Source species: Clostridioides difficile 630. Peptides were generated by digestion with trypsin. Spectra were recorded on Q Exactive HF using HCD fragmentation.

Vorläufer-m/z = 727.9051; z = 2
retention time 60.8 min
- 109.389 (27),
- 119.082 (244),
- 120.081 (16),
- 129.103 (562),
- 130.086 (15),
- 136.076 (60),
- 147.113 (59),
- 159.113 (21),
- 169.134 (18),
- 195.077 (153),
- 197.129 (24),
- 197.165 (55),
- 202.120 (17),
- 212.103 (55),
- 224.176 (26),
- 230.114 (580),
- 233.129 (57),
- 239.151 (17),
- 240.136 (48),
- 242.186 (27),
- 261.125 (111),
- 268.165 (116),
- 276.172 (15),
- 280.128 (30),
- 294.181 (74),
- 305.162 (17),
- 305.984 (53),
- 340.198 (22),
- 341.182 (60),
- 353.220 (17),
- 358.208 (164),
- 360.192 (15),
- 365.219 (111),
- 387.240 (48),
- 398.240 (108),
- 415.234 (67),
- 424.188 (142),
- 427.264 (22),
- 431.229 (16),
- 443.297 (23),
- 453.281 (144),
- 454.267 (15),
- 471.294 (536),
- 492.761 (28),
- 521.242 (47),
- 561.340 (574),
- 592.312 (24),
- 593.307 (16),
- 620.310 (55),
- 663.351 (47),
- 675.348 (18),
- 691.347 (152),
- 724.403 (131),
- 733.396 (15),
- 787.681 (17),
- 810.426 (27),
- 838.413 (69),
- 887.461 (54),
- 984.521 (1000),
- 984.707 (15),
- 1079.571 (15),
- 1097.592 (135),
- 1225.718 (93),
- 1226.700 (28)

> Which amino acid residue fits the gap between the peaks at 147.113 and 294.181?
Between the peaks lies a gap of 147.068, matching phenylalanine (F), for which the residue mass is 147.068.

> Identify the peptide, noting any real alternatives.
1) TQKIPYYPVAFK, probability 0.99

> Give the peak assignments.
147.113: y1 | 294.181: y2 | 365.219: y3 | 561.340: y5 | 724.403: y6 | 887.461: y7 | 984.521: y8 | 492.761: y8(2+) | 1097.592: y9 | 230.114: b2 | 358.208: b3 | 471.294: b4 | 129.103: y1-H2O | 130.086: y1-NH3 | 276.172: y2-H2O | 212.103: b2-H2O | 340.198: b3-H2O | 341.182: b3-NH3 | 453.281: b4-H2O | 454.267: b4-NH3 | 202.120: a2 | 443.297: a4 | 169.134: internal PV-CO | 197.129: internal PV | 233.129: internal PY-CO | 242.186: internal KI | 261.125: internal PY | 268.165: internal PVA | 360.192: internal YPV | 415.234: internal PVAF | 424.188: internal PYY | 431.229: internal YPVA | 521.242: internal PYYP | 620.310: internal PYYPV | 691.347: internal PYYPVA | 120.081: immonium F | 136.076: immonium Y

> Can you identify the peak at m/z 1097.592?
m/z 1097.592: y9, the last 9 residues (IPYYPVAFK), charge 1+.

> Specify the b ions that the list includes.
b2, b3 and b4.

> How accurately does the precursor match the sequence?
The m/z calculates to 727.9057, so the error is -0.9 ppm.